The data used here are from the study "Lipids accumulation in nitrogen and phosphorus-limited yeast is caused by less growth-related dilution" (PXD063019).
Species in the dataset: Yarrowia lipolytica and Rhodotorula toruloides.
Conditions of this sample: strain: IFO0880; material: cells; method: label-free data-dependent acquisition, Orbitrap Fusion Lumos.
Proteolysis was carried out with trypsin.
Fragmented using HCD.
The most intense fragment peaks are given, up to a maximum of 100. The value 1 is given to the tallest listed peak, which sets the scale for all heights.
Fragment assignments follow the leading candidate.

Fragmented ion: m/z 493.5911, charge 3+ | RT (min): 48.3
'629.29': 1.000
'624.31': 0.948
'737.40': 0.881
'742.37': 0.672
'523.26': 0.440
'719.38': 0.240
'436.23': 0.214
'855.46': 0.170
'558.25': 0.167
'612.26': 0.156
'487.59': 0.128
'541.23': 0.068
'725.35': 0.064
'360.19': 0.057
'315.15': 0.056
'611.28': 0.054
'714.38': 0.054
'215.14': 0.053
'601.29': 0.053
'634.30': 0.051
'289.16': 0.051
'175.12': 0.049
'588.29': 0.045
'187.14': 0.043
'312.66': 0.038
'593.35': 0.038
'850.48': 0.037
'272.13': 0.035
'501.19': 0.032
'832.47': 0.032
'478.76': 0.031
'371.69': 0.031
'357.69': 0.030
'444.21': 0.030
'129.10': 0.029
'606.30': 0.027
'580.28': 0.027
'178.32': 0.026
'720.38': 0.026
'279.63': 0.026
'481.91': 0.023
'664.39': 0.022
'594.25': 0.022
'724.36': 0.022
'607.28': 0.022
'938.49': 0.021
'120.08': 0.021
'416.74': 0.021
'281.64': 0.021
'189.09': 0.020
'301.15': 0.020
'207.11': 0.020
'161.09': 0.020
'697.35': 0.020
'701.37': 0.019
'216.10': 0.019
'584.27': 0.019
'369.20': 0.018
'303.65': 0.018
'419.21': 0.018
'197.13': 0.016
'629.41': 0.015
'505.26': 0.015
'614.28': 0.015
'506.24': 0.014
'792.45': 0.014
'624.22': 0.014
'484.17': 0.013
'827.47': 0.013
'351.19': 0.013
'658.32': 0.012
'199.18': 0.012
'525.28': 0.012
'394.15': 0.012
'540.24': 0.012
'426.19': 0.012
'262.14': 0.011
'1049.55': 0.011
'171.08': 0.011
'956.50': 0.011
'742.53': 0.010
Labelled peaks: b6 at 629.29, y5 at 624.31, y6 at 737.40, b7 at 742.37, y4 at 523.26, y6-H2O at 719.38, y3 at 436.23, b8 at 855.46, b5 at 558.25, b6-NH3 at 612.26, prec-H2O^3+ at 487.59, b5-NH3 at 541.23, b7-NH3 at 725.35, y6-H2O^2+ at 360.19, b6^2+ at 315.15, b6-H2O at 611.28, a7 at 714.38, LT internal at 215.14, a6 at 601.29, y2 at 289.16, y1 at 175.12, LT-CO internal at 187.14, y5^2+ at 312.66, y7 at 850.48, y2-NH3 at 272.13, y7-H2O at 832.47, b9^2+ at 478.76, b7^2+ at 371.69, b4 at 444.21, y5-H2O at 606.30, b5^2+ at 279.63, b7-H2O at 724.36, y5-NH3 at 607.28, b9-H2O at 938.49, imm(F) at 120.08, y7-H2O^2+ at 416.74, TS internal at 189.09, TS-CO internal at 161.09, y6^2+ at 369.20, y5-H2O^2+ at 303.65, y3-NH3 at 419.21, LT-H2O internal at 197.13, y4-H2O at 505.26, y4-NH3 at 506.24, a8 at 827.47, b5-H2O at 540.24, b4-H2O at 426.19, y4^2+ at 262.14, TS-H2O internal at 171.08, b9 at 956.50
Proposed peptide: KGEENAILTSFNR
Confidence: very strong
Calculated mass: 1477.7525 Da; Precursor error: -0.7 ppm